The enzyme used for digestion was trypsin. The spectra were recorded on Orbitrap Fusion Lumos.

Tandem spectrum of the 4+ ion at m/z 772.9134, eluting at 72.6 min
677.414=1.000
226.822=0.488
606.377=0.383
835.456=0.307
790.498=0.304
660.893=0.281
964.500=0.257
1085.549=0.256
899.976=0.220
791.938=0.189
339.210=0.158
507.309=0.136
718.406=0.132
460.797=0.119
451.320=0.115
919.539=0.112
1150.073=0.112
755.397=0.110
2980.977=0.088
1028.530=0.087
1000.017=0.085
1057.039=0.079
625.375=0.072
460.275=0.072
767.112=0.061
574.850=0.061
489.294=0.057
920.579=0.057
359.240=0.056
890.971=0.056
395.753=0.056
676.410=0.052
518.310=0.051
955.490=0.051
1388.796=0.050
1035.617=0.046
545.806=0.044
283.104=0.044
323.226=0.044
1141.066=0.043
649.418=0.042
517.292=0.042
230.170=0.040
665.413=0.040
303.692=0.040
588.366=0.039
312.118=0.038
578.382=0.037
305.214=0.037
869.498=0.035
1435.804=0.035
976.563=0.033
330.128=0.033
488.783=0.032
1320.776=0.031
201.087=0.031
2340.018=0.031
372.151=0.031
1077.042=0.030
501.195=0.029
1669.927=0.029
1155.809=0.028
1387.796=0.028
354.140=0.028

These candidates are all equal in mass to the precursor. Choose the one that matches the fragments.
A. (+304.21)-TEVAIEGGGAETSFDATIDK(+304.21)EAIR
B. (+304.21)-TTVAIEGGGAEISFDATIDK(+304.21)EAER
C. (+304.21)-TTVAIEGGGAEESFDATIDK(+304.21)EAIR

It's C: (+304.21)-TTVAIEGGGAEESFDATIDK(+304.21)EAIR. Matched b and y ions per candidate: 14 for A, 13 for B and 26 for C.

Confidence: very high, 99%
Annotation: 359.24 y3; 920.58 y5; 460.80 y5²⁺; 1035.62 y6; 518.31 y6²⁺; 574.85 y7²⁺; 625.38 y8²⁺; 1320.78 y9; 660.89 y9²⁺; 1435.80 y10; 718.41 y10²⁺; 791.94 y11²⁺; 835.46 y12²⁺; 899.98 y13²⁺; 964.50 y14²⁺; 1000.02 y15²⁺; 1028.53 y16²⁺; 1057.04 y17²⁺; 1085.55 y18²⁺; 1150.07 y19²⁺; 507.31 b2; 606.38 b3; 677.41 b4; 790.50 b5; 919.54 b6; 976.56 b7; 890.97 y13-H2O²⁺; 955.49 y14-H2O²⁺; 1077.04 y18-NH3²⁺; 1141.07 y19-H2O²⁺; 489.29 b2-H2O; 588.37 b3-H2O; 578.38 a3; 649.42 a4; 201.09 int AE; 312.12 int AEE-H2O; 330.13 int AEE; 305.21 intact tag